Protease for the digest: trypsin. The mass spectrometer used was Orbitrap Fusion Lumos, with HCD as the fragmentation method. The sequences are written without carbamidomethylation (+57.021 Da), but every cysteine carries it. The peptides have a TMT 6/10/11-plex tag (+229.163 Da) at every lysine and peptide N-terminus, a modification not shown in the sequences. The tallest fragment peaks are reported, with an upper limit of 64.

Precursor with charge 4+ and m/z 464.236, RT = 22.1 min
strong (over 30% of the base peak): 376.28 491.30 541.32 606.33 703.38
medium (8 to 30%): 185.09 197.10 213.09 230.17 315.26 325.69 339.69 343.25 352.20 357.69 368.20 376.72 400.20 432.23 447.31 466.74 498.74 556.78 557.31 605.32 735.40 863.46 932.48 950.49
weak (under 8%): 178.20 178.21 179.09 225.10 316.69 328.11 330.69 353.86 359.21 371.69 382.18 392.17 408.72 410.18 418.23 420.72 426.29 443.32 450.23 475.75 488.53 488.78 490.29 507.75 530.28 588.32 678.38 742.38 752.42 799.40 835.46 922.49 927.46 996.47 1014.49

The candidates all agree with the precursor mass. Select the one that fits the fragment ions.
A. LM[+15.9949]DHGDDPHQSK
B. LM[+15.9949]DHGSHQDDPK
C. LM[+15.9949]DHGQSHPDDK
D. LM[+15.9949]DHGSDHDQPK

Final answer: C, LM[+15.9949]DHGQSHPDDK. b and y ions that find a matching peak: 9 for A, 11 for B, 17 for C and 9 for D.

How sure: 0.99
What each peak is: y3 = 606.33, y2 = 491.30, y1 = 376.28, b3-CH4SO = 541.32, y4 = 703.38, intact tag = 230.17, y4 2+ = 352.20, b3 = 605.32, b1 = 343.25, b6-CH4SO = 863.46, internal-SH-CO = 197.10, a1 = 315.26, b5-CH4SO = 735.40, internal-PD = 213.09, y8 2+ = 556.78, b7-CH4SO = 950.49, b5 2+ = 400.20, internal-PD-CO = 185.09, b7-H2O 2+ = 498.74, b4 2+ = 371.69, b4-CH4SO = 678.38, internal-SH = 225.10, internal-HGQS = 410.18, b6 = 927.46, b2-CH4SO = 426.29, internal-PDD = 328.11, y3-H2O = 588.32, b5 = 799.40, b7 2+ = 507.75, y5 2+ = 420.72, b2 = 490.29, b4 = 742.38, b7 = 1014.49, b7-H2O = 996.47